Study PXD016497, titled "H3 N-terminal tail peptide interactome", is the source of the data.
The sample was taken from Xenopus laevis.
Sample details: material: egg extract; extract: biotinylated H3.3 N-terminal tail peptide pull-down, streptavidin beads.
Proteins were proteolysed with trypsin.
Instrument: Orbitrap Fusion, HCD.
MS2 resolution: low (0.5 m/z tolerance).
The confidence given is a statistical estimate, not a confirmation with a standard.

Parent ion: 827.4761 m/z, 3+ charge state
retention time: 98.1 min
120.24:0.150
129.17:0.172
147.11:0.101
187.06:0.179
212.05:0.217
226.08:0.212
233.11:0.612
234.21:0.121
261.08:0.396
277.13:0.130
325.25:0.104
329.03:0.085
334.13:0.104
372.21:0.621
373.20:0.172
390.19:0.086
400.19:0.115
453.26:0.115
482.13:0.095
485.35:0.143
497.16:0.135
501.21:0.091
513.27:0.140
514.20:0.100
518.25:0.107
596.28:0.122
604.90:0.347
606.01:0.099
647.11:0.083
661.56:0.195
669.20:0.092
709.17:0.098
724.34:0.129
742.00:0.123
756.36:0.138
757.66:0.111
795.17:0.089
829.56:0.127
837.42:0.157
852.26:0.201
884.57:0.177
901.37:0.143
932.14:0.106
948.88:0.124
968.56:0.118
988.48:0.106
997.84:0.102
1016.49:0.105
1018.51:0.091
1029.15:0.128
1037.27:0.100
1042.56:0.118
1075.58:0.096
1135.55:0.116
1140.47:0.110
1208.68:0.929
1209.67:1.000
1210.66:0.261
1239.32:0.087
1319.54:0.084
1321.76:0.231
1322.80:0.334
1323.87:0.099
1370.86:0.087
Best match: LFEGVTIADGGVLPNIQSALLPKK
Probability: 99%
Mods: none | Elemental formula: C114H190N28O33 | Monoisotopic mass: 2479.4050 Da | Error: +0.6 ppm | Observed mass: 2479.406 Da | Order taken from the database: L1-F2, G4-V5, T6-V12, P14-I16, S18-L20, P22-K23
Peak annotations:
* 147.11 = y1
* 233.11 = a2
* 261.08 = b2
* 372.21 = y3
* 373.20 = y3 13C
* 390.19 = b3
* 485.35 = y4
* 518.25 = a5
* 604.90 = y11^2
* 661.56 = y12^2
* 756.36 = y7
* 884.57 = y8
* 968.56 = y19^2
* 1042.56 = b11-H2O
* 1208.68 = y11
* 1321.76 = y12